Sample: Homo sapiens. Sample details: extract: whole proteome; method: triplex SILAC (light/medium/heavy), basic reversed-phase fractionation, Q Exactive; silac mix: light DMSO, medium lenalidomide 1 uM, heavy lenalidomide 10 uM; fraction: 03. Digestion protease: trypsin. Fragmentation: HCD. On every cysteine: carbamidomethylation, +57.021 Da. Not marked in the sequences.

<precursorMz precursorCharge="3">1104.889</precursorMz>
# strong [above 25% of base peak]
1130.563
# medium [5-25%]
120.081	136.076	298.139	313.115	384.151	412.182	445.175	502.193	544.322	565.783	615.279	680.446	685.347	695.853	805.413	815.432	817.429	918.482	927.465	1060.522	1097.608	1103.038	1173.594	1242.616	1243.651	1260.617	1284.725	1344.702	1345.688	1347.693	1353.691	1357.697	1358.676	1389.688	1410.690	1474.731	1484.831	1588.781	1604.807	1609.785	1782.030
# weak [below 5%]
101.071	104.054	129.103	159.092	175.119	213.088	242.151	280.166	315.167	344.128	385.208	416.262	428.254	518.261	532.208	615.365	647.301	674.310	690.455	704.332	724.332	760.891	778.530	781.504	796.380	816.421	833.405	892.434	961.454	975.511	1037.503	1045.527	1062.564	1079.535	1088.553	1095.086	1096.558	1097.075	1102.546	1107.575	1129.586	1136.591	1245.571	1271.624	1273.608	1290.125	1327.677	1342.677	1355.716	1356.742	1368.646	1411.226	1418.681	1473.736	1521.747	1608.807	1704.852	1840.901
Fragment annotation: y1 +R = 175.119; y3 +LQ = 416.262; y5 +GA = 544.322; y6 +A = 615.365; y8 +MA = 817.429; y9 +T = 918.482; y11 +PD = 1130.563; y11^2+ = 565.783; y12 +L = 1243.651; y13 +T = 1344.702; y14 +E = 1473.736; y15 +M = 1604.807; b3 +LSN = 315.167; b4 +L = 428.254; b9 = 961.454; b10 +V = 1060.522; b11 +L = 1173.594; b12 +S = 1260.617; y13-NH3 = 1327.677; b3-NH3 = 298.139; b7-H2O = 685.347; b12-H2O = 1242.616; b13-H2O = 1389.688; internal-PD = 213.088; internal-LQ = 242.151; internal-PDTM = 445.175; Imm-Q = 101.071; Imm-M = 104.054; Imm-F = 120.081; y14 isotope = 1474.731
Possible identities:
- LSNLTSSEEVLSFISTMETLPDTMAAGALQR [99%]
Chemical formula: C141H234N36O51S2
Calculated mass: 3311.6265 Da
Share of listed intensity explained: 44%
Bonds covered: 17 of 30
From protein: FAST kinase domain-containing protein 3, mitochondrial (FASTKD3, Q14CZ7)
Residues: 106-136
Precursor neutral mass: 3311.645 Da
Residues the ladder does not order: L1-N3, T5-E9, F13-T16, P21-D22, M24-A25, G27-A28, L29-Q30